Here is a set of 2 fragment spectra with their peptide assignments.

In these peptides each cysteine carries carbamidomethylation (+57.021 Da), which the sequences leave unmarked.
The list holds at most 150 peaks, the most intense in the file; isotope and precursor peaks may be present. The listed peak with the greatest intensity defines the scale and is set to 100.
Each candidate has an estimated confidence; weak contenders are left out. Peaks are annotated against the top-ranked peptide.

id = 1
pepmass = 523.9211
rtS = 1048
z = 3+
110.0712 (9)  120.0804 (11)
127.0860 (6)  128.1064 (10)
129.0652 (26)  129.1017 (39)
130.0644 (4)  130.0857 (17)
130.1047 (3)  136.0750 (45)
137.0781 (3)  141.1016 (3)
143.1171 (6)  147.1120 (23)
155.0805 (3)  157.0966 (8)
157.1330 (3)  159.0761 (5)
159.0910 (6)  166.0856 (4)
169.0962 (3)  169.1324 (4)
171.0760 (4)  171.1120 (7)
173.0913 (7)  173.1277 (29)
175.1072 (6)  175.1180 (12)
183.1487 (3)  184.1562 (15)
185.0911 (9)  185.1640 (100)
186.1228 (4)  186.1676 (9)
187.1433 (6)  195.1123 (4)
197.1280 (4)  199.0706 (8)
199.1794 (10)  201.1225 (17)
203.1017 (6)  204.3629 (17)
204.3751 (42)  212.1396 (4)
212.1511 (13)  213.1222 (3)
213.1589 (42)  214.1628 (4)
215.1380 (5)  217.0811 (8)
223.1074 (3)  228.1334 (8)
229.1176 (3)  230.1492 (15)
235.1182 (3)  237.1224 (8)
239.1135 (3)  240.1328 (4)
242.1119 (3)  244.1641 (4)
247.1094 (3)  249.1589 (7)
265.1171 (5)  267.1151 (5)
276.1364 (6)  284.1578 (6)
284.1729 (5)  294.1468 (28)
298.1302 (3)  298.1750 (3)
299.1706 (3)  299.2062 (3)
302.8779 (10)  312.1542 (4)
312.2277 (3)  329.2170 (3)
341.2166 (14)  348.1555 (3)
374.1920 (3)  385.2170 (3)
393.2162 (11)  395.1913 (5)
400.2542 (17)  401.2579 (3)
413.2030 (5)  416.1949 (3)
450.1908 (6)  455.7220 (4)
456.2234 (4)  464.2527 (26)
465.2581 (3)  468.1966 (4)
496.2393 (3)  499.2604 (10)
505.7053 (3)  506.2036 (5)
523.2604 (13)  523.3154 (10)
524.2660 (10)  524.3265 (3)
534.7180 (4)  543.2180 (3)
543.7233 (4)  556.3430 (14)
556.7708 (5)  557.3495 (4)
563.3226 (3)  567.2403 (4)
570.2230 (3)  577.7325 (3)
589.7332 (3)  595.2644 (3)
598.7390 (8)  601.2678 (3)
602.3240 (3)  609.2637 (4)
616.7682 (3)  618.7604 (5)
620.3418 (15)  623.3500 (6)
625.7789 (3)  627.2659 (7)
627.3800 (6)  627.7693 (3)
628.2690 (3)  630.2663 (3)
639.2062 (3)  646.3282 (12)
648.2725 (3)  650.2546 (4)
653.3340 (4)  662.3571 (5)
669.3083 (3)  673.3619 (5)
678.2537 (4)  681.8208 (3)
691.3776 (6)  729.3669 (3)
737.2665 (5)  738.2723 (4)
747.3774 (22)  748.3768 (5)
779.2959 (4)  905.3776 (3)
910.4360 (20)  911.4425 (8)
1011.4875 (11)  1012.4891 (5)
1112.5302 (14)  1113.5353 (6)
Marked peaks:
y1 +K 147.1120
y2 +H 284.1729
y3 +T 385.2170
y4 +N 499.2604
y5 +F 646.3282
y6 +T 747.3774
y6++ 374.1920
y7 +Y 910.4360
y7++ 455.7220
y8 +T 1011.4875
y9 +T 1112.5302
y9++ 556.7708
b2 +GA 129.0652
y1-H2O 129.1017
y1-NH3 130.0857
y6-H2O 729.3669
Imm-H 110.0712
Imm-F 120.0804
Imm-Y 136.0750
y1-H2O 13C 130.1047
Imm-Y 13C 137.0781
y7++ 13C 456.2234
y6 13C 748.3768
y7 13C 911.4425
y8 13C 1012.4891
y9 13C 1113.5353
Best hit: GAESITTYTFNTHK
P(correct): 99%
Elemental formula: C69H104N18O24
Organism: Mus musculus
Observed mass: 1568.741 Da

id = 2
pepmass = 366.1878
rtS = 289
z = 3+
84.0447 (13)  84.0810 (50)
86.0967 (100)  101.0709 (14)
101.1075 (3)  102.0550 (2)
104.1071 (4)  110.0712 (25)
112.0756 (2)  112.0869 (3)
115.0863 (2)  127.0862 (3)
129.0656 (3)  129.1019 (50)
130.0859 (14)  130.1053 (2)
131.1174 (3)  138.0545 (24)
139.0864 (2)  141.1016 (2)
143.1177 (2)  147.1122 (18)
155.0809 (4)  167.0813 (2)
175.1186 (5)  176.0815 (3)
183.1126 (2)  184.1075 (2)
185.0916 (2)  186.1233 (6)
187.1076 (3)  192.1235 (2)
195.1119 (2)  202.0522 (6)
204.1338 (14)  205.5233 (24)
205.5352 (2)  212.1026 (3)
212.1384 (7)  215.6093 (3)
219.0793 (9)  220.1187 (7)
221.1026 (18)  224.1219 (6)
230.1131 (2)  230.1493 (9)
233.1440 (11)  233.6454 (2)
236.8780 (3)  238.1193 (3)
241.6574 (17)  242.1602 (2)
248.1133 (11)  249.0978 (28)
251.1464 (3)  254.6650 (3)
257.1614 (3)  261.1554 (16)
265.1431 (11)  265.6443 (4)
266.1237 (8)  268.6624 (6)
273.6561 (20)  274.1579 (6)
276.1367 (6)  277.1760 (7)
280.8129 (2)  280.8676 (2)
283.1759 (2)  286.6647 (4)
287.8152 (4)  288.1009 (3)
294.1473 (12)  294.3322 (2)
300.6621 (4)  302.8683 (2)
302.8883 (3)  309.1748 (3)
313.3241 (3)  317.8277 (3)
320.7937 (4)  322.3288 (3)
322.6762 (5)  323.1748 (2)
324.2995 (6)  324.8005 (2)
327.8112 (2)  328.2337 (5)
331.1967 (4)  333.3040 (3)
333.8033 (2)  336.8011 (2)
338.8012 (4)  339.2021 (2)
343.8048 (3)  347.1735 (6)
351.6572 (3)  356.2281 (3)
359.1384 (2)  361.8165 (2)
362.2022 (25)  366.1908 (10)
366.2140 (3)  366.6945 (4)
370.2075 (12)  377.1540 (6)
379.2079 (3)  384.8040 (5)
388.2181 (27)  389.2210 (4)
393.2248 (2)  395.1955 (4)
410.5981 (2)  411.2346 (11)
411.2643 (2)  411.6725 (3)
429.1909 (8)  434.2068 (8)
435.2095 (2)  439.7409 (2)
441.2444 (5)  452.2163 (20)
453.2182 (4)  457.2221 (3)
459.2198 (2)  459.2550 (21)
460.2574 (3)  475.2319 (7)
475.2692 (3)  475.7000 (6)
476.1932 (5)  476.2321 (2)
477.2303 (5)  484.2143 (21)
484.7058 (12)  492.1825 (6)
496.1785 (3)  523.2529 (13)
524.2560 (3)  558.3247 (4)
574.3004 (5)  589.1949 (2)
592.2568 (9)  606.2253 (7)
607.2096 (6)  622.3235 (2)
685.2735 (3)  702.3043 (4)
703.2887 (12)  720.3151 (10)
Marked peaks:
y1 +K 147.1122
y2 +M(ox) 294.1473
y3 +T 395.1955
y4 +G 452.2163
y5 +A 523.2529
y6 +V 622.3235
y8++ +KQ 439.7409
b2 +AM(ox) 219.0793
b3 +K 347.1735
b4 +Q 475.2319
b4++ 238.1193
b5 +V 574.3004
y1-H2O 129.1019
y1-NH3 130.0859
y2-CH4SO 230.1493
y2-H2O 276.1367
y3-CH4SO 331.1967
y4-CH4SO 388.2181
y4-H2O 434.2068
y5-CH4SO 459.2550
y6-CH4SO 558.3247
b2-CH4SO 155.0809
b3-CH4SO 283.1759
b4-CH4SO 411.2346
b4-H2O 457.2221
Imm-Q-NH3 84.0447
Imm-K-NH3 84.0810
Imm-Q 101.0709
Imm-K 101.1075
y1-H2O 13C 130.1053
y4-CH4SO 13C 389.2210
y4-H2O 13C 435.2095
y4 13C 453.2182
y5-CH4SO 13C 460.2574
y5 13C 524.2560
Best hit: AM(ox)KQVAGTM(ox)K
P(correct): 90%
Elemental formula: C44H81N13O15S2
Organism: Mus musculus
Observed mass: 1095.542 Da

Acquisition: The sample comes from Mus musculus. The peptides result from digestion with trypsin. Instrument: Q Exactive, HCD.